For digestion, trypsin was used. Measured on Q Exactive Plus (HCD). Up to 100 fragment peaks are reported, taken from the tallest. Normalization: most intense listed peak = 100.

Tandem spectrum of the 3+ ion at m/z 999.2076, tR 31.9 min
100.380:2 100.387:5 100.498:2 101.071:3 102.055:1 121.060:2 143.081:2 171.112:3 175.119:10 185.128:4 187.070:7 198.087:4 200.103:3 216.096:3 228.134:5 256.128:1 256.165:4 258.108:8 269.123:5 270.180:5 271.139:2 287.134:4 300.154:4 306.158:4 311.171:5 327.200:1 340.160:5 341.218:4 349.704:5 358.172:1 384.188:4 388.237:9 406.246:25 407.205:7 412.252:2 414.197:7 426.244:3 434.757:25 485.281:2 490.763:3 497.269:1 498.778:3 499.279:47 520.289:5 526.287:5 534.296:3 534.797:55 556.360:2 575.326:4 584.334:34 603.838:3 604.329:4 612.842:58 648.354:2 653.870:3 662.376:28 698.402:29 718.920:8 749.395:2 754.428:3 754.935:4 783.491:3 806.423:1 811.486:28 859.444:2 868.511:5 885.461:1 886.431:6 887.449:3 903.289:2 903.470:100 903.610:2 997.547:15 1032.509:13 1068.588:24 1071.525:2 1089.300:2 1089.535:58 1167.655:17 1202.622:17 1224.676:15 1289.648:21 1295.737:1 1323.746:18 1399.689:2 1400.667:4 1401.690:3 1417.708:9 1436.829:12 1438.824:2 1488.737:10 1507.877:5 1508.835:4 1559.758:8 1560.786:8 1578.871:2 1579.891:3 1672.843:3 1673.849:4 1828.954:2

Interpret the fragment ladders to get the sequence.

The precursor has m/z 999.2076 and charge 3+, which gives a neutral mass of 2994.601 Da.

y ions: C-terminus first, starting mass water plus a proton (19.018):
y1 175.119: +156.101 = R
y2 306.158: +131.039 = M
y3 407.205: +101.047 = T
y4 520.289: +113.084 = L/I
y5 648.354: +128.065 = Q
y6 749.395: +101.041 = T
y7 806.423: +57.028 = G
y8 903.470: +97.047 = P
y9 1032.509: +129.039 = E
y10 1089.535: +57.026 = G
y11 1202.622: +113.087 = L/I
y12 1289.648: +87.026 = S
y13 1417.708: +128.060 = Q
y14 1488.737: +71.029 = A
y? 1828.954: +340.217 = an unread stretch
Taking the last y ion from MH+ leaves 1166.65 = an unread stretch

We read the b series from the N-terminus, starting from a proton (1.007):
b2 388.237: +387.230 = a gap that may be A + S, or G + T, after taking off the terminal +229.16 (this step gives no order)
b? 698.402: +310.165 = an unread stretch
b? 811.486: +113.084 = L/I
b? 868.511: +57.025 = G
b? 997.547: +129.036 = E
b? 1068.588: +71.041 = A
b? 1167.655: +99.067 = V
b? 1224.676: +57.021 = G
b? 1323.746: +99.070 = V
b? 1436.829: +113.083 = L/I
b? 1507.877: +71.048 = A

Combined: <gap 387.230><gap 310.165>LGEAVGVLAAQSLGEPGTQLTMR. These steps give only the mass of each gap. Each L may be isoleucine.

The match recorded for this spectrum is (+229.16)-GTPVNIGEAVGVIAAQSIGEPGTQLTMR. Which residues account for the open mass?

387.230 = (+229.16)-GT (calculated 387.232)
310.165 = PVN (calculated 310.164)
The peptide's calculated mass is 2994.601 Da.

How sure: 99%
Identified fragments:
| m/z | ion |
|---|---|
| 903.47 | y8 |
| 1089.54 | y10 |
| 698.40 | b5 |
| 811.49 | b6 |
| 1068.59 | b9 |
| 1289.65 | y12 |
| 1323.75 | b12 |
| 1167.66 | b10 |
| 1202.62 | y11 |
| 1224.68 | b11 |
| 997.55 | b8 |
| 1032.51 | y9 |
| 1436.83 | b13 |
| 1488.74 | y14 |
| 175.12 | y1 |
| 388.24 | b2 |
| 1417.71 | y13 |
| 258.11 | int. GEA |
| 187.07 | int. GE |
| 407.21 | y3 |
| 414.20 | int. NIGE |
| 1507.88 | b14 |
| 228.13 | int. NI |
| 269.12 | int. AQS-18 |
| 868.51 | b7 |
| 520.29 | y4 |
| 311.17 | int. PVN |
| 270.18 | int. GVI |
| 306.16 | y2 |
| 1400.67 | y13-17 |
| 198.09 | int. QS-18 |
| 185.13 | int. IA |
| 300.15 | int. IGE |
| 287.13 | int. AQS |
| 341.22 | int. GVIA |
| 256.17 | int. VGV |
| 384.19 | int. PGTQ |
| 783.49 | a6 |
| 101.07 | imm. Q |
| 200.10 | int. AQ |
| 171.11 | int. IG |
| 216.10 | int. QS |
| 648.35 | y5 |
| 271.14 | int. AAQ |
| 143.08 | int. AA |
| 1071.53 | y10-18 |
| 1828.95 | y18 |
| 1399.69 | y13-18 |
| 749.40 | y6 |
| 806.42 | y7 |
| 358.17 | int. AAQS |
| 885.46 | y8-18 |
| 102.06 | imm. E |
| 256.13 | int. PGT |
| 327.20 | int. VNI |
| 497.27 | int. PGTQL |